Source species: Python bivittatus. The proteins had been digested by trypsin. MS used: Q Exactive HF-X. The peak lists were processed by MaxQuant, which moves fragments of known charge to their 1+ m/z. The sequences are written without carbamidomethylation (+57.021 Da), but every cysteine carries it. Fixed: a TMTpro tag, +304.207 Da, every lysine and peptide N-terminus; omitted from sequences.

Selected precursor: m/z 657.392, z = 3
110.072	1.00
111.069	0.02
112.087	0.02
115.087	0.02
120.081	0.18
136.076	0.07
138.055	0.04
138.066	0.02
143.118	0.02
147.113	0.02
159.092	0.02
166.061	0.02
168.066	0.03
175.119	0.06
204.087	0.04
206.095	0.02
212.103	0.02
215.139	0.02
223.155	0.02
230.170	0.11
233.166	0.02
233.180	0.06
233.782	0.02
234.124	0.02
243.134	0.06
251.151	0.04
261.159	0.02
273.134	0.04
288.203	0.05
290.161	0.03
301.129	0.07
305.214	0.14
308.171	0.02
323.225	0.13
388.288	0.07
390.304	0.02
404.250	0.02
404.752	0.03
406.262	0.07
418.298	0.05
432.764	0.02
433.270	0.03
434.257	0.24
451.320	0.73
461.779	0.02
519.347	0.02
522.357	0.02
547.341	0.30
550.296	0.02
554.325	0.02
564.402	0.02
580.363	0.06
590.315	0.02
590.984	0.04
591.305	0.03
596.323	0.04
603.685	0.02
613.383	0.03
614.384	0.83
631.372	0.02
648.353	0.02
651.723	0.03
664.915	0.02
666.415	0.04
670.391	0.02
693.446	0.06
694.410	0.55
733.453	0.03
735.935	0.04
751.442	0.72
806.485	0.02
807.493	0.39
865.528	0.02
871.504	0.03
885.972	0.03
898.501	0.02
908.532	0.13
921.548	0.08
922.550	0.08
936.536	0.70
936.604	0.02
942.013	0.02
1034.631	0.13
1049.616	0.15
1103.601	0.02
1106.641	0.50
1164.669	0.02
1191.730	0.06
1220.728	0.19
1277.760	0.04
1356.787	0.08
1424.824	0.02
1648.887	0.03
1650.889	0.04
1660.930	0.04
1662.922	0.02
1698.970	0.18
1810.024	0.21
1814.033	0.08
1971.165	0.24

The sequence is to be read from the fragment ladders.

With m/z 657.392 and charge 3+, the precursor has a neutral mass of 1969.154 Da.

y series (read from the C-terminus; start 19.018, water plus a proton):
y1 451.320: +432.302 = K(+304.21)
y2 614.384: +163.064 = Y
y3 751.442: +137.058 = H
y5 921.548: +170.106 = tentatively A + V, or G + L/I, order unknown
y6 1034.631: +113.083 = L/I
Final y -> MH+: 935.53 = a gap (residues unknown)

b ions read from the N-terminal end; the starting point is a proton (1.007):
b1 434.257: +433.250 = E with the terminal +304.21
b2 547.341: +113.084 = L/I
b3 694.410: +147.069 = F
b4 807.493: +113.083 = L/I
b5 936.536: +129.043 = E
b6 1049.616: +113.080 = L/I
b7 1106.641: +57.025 = G
b9 1356.787: +250.146 = tentatively H + L/I, order unknown
Remainder from the last b ion to MH+ minus water: 595.36 = tentatively K(+304.21) + Y, order unknown

From b 1106.641, y 751.442 and the neutral mass: 113.09 = L/I

So the match is EIFLELGLHYK, and its mass works out to 1969.153 Da. The steps do not tell L from I, so the letters chosen there are not shown by the ladders.

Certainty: very high, 99%
Identified fragments: 451.320: y1, 614.384: y2, 751.442: y3, 432.764: y4^2+, 921.548: y5, 1034.631: y6, 434.257: b1, 547.341: b2, 694.410: b3, 807.493: b4, 936.536: b5, 1049.616: b6, 1106.641: b7, 1356.787: b9, 406.262: a1, 519.347: a2, 666.415: a3, 215.139: int(LE-CO), 223.155: int(LH-CO), 233.166: int(IF-CO), 243.134: int(LE), 251.151: int(LH), 261.159: int(IF), 273.134: int(HY-CO), 301.129: int(HY), 308.171: int(GLH), 110.072: Imm-H, 120.081: Imm-F, 136.076: Imm-Y, 305.214: whole tag, 922.550: y5 iso1